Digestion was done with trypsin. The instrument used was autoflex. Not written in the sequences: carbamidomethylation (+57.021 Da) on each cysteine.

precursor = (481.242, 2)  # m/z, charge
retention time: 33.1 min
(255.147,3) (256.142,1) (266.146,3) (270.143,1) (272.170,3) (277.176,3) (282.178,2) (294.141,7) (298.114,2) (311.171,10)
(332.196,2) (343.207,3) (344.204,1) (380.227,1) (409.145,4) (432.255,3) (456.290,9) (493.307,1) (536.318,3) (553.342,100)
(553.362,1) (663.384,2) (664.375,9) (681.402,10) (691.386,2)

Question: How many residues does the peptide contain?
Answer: Its length is 8 residues.

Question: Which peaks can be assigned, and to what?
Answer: 272.170 y2 +PR, 343.207 y3 +A, 456.290 y4 +L, 553.342 y5 +P, 277.176 y5++, 681.402 y6 +Q, 409.145 b3 +S[Phospho]LQ, 255.147 y2-NH3, 536.318 y5-NH3, 664.375 y6-NH3, 311.171 b3-H3PO4, 432.255 prec-H3PO4++, 282.178 PLA internal

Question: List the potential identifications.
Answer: S[Phospho]LQPLAPR
Reliability: very strong, 99%